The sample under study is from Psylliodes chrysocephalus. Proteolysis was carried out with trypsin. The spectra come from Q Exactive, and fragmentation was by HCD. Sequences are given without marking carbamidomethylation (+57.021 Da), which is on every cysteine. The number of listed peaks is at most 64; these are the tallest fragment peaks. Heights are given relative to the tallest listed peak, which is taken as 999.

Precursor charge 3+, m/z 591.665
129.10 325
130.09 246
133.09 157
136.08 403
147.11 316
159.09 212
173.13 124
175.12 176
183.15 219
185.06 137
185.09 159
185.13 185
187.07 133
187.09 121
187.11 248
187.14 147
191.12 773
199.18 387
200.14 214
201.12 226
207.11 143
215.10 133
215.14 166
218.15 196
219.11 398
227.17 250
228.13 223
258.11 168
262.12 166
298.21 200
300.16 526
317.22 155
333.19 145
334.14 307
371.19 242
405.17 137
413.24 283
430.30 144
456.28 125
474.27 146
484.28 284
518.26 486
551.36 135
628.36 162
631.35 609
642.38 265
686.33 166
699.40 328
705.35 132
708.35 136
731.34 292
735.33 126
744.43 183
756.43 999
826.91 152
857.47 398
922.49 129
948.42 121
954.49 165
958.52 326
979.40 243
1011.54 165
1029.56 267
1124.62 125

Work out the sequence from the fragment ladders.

For precursor m/z 591.665 and charge 3+: neutral mass 1771.973 Da.

y ions: C-terminus first, starting mass water plus a proton (19.018):
y1 147.11: +128.09 = K
y2 218.15: +71.04 = A
y3 317.22: +99.07 = V
y4 430.30: +113.08 = L/I
y6 642.38: +212.08 = possibly D + P (order not shown)
y7 699.40: +57.02 = G
y8 756.43: +57.03 = G
y9 857.47: +101.04 = T
y10 958.52: +101.05 = T
y11 1029.56: +71.04 = A
Subtract the last y ion from the whole peptide (MH+): 743.42 = a gap, left open

Take a proton (1.007) as the start and read the b series from the N-terminus:
b2 219.11: +218.10 = possibly A + F (order not shown)
b3 334.14: +115.03 = D
b4 405.17: +71.03 = A
b5 518.26: +113.09 = L/I
b6 631.35: +113.09 = L/I
b7 744.43: +113.08 = L/I

Combined: <218.10>DALLLATTGG<212.08>LVAK. These steps give only the mass of each gap. L is written for L/I.

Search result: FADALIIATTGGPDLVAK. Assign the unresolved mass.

218.10 = FA (calculated 218.106)
212.08 = PD (calculated 212.080)
Calculated mass 1771.972 Da; observed 1771.973 Da.

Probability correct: 99%
Peak identities: 756.43 (y8), 191.12 (a2), 631.35 (b6), 300.16 (int(DAL)), 518.26 (b5), 219.11 (b2), 857.47 (y9), 199.18 (int(LI-CO)), 699.40 (y7), 958.52 (y10), 129.10 (y1-H2O), 147.11 (y1), 334.14 (b3), 413.24 (int(DALI)), 1029.56 (y11), 642.38 (y6), 227.17 (int(LI)), 130.09 (y1-NH3), 371.19 (int(ADAL)), 201.12 (y2-NH3), 200.14 (y2-H2O), 298.21 (int(ALI)), 218.15 (y2), 185.13 (int(AL)), 744.43 (b7), 258.11 (int(ADA)), 1011.54 (y11-H2O), 628.36 (y13^2), 317.22 (y3), 430.30 (y4), 405.17 (b4), 187.07 (int(AD))